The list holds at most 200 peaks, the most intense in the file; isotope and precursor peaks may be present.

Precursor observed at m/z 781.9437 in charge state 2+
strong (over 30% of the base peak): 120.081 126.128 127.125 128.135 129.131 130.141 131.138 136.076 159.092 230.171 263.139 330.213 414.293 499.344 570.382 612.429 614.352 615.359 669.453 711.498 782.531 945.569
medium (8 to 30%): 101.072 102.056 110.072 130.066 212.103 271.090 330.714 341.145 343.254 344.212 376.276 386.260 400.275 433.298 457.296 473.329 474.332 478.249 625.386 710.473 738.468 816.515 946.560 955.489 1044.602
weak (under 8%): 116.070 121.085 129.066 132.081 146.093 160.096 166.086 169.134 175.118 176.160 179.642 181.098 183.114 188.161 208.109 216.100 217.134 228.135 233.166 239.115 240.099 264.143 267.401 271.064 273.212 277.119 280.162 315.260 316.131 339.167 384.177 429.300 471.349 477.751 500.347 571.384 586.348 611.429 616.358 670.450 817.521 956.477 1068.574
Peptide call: (tmt)-NLLVFEVQQPF
Confidence in the match: 99%
Modifications: a TMT 6/10/11-plex tag on the N-terminus
Monoisotopic mass: 1561.8707 Da
Mass error: +1.4 ppm
Explained intensity: 47%
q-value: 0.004
From protein: Serpin domain-containing protein (SERPING1, A0ABI7Y7Z6)
Residues: 479-489
Species: Felis catus
Precursor neutral mass: 1561.873 Da
Order taken from the database: V7-Q9
Peaks accounted for: 166.086: y1 +F, 263.139: y2 +P, 344.212: b1 +(tmt)-N, 457.296: b2 +L, 570.382: b3 +L, 669.453: b4 +V, 816.515: b5 +F, 945.569: b6 +E, 429.300: a2, 101.072: immonium Q, 102.056: immonium E, 120.081: immonium F, 230.171: tag ion, 126.128: reporter ion, 127.125: reporter ion, 128.135: reporter ion, 129.131: reporter ion, 130.141: reporter ion, 131.138: reporter ion, 121.085: immonium F M+1, 264.143: y2 M+1, 571.384: b3 M+1, 817.521: b5 M+1

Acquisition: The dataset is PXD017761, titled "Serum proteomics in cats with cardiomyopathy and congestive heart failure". Sample species: Felis catus. Conditions of this sample: material: serum. Protease used: trypsin. The data come from Q Exactive.